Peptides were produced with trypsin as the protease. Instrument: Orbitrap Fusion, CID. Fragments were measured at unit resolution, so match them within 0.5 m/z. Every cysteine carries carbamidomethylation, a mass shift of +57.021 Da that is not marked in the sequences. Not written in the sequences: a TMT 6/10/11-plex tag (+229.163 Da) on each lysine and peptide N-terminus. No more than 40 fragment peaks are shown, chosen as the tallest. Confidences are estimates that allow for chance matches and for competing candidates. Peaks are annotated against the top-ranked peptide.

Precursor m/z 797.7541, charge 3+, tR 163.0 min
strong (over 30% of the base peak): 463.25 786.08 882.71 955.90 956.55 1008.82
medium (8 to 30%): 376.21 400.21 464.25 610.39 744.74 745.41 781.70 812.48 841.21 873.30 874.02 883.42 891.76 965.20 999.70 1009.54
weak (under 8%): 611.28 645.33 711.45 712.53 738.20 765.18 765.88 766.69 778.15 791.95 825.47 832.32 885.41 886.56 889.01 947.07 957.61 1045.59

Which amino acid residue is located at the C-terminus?
Lysine, K.

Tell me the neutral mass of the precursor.
Subtract 1.00728 from the m/z and multiply the result by 3: 2390.240 Da.

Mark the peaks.
y1 (376.21), y2 (463.25), y3 (610.39), y4 (711.45), y5 (812.48), b2 (400.21), b6 (885.41), b7 (1045.59), b13 2+ (841.21), b14 2+ (891.76), b15 2+ (965.20), b16 2+ (1008.82), b14-H2O 2+ (882.71), b15-H2O 2+ (955.90), b16-H2O 2+ (999.70), y2 isotope (464.25), y3 isotope (611.28)

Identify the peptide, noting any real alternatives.
GLPQLFCSSSCLTTFSK
Chance of being right: 99%
Runners-up: none close

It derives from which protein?
Zinc finger MYM-type protein 3 (ZMYM3, Q14202), residues 329 to 345.

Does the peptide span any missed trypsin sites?
None present.